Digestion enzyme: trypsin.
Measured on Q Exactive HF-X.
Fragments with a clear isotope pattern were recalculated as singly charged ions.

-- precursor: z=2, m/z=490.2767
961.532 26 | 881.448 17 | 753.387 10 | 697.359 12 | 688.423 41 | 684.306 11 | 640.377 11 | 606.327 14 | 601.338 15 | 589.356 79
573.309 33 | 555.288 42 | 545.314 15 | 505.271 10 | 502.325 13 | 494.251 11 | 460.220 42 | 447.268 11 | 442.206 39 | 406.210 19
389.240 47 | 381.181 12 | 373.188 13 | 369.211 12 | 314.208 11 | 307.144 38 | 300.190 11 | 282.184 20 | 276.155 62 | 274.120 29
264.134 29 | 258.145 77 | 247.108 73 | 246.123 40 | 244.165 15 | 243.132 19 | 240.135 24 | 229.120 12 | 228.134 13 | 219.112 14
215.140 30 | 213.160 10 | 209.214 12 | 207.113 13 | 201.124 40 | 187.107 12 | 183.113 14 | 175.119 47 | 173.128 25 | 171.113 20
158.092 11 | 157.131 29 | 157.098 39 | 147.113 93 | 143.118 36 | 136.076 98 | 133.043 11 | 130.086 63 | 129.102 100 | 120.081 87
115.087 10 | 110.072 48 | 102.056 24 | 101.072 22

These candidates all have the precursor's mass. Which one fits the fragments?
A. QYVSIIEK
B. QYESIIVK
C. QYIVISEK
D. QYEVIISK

Answer: A

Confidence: very strong, 99%
Identified fragments: 101.072 -> a1, 102.056 -> immonium E, 129.102 -> y1-H2O, 130.086 -> y1-NH3, 136.076 -> immonium Y, 147.113 -> y1, 258.145 -> y2-H2O, 264.134 -> a2, 274.120 -> b2-H2O, 276.155 -> y2, 282.184 -> VSI-H2O internal, 300.190 -> VSI internal, 314.208 -> SII internal, 373.188 -> b3-H2O, 389.240 -> y3, 460.220 -> b4-H2O, 502.325 -> y4, 573.309 -> b5-H2O, 589.356 -> y5, 688.423 -> y6